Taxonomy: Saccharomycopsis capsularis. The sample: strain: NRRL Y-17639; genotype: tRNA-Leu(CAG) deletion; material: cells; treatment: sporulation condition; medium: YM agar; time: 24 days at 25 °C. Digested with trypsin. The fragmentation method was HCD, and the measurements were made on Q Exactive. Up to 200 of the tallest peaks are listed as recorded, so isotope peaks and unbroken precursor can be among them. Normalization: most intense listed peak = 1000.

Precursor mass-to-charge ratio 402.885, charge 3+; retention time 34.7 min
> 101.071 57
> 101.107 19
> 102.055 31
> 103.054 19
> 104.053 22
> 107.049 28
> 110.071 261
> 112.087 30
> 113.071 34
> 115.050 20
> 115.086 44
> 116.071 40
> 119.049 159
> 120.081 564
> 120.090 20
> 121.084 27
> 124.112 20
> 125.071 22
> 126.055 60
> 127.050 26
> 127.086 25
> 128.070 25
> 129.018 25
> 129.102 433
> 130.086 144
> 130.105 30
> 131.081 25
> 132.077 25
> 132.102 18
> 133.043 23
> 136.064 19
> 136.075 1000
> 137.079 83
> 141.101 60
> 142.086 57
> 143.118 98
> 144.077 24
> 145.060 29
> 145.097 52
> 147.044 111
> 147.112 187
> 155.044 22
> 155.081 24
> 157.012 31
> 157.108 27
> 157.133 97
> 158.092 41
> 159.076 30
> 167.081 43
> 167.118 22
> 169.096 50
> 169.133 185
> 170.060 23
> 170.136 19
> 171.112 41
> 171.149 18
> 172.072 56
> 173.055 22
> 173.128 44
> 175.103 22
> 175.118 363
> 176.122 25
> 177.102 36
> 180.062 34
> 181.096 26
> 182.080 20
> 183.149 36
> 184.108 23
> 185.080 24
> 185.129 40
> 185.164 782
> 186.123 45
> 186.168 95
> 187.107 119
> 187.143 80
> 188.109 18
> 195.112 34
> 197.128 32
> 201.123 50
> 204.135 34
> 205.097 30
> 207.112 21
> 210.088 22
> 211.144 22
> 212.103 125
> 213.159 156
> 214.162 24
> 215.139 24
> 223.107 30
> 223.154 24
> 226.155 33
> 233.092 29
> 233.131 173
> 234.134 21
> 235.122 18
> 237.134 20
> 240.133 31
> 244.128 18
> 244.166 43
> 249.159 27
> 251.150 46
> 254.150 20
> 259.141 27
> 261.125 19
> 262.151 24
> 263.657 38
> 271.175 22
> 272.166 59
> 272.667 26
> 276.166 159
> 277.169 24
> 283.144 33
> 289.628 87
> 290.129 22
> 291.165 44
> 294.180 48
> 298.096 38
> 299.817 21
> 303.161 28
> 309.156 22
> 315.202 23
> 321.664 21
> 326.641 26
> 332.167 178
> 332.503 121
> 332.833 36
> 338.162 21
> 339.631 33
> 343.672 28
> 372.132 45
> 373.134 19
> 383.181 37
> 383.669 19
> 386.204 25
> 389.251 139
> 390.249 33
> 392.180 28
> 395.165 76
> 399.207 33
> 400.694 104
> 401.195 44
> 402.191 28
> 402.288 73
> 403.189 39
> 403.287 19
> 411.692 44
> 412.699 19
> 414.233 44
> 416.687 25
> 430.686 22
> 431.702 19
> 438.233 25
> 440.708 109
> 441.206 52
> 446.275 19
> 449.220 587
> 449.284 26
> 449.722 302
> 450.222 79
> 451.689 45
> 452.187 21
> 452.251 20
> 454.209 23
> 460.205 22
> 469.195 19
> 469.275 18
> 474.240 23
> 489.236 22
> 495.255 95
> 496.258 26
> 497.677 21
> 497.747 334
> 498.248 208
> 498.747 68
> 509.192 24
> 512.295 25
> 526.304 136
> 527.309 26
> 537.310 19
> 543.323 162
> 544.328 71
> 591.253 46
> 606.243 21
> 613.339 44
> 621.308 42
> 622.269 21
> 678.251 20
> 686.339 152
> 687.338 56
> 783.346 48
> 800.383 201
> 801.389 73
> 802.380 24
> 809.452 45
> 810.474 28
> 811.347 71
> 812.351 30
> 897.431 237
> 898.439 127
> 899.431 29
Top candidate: LVPPNC[Carbamidomethyl]HLTR
Reliability: secure
PTMs: carbamidomethylation on C6
Matched intensity: 42%
Bonds covered: 8 of 9
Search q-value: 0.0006
Measured neutral mass: 1205.633 Da
Residues the ladder does not order: L1-V2
Fragment assignments:
ion	m/z
y1 +R	175.118
y2 +T	276.166
y3 +L	389.251
y4 +H	526.304
y4++	263.657
y5 +C[Carbamidomethyl]	686.339
y5++	343.672
y6 +N	800.383
y6++	400.694
y7 +P	897.431
y7++	449.220
y7+++	299.817
y8++ +P	497.747
y8+++	332.167
b2 +LV	213.159
y1-H2O	157.108
y1-NH3	158.092
y2-NH3	259.141
y3-H2O++	186.123
y6-NH3++	392.180
y7-NH3++	440.708
y8-NH3++	489.236
a2	185.164
internal-VPP	294.180
internal-PPN	309.156
internal-PNC[Carbamidomethyl]	372.132
internal-PNC[Carbamidomethyl]H	509.192
internal-PPNC[Carbamidomethyl]H	606.243
immonium H	110.071
immonium R-NH3	112.087
immonium C(cam)	133.043
y1 iso1	176.122
a2 iso1	186.168
b2 iso1	214.162
y2 iso1	277.169
y8+++ iso1	332.503
internal-PNC[Carbamidomethyl] iso1	373.134
y6++ iso1	401.195
y7-NH3++ iso1	441.206
y7++ iso1	449.722
y7++ iso2	450.222
y8++ iso1	498.248
y8++ iso2	498.747
y4 iso1	527.309
y5 iso1	687.338
y6 iso1	801.389
y7 iso1	898.439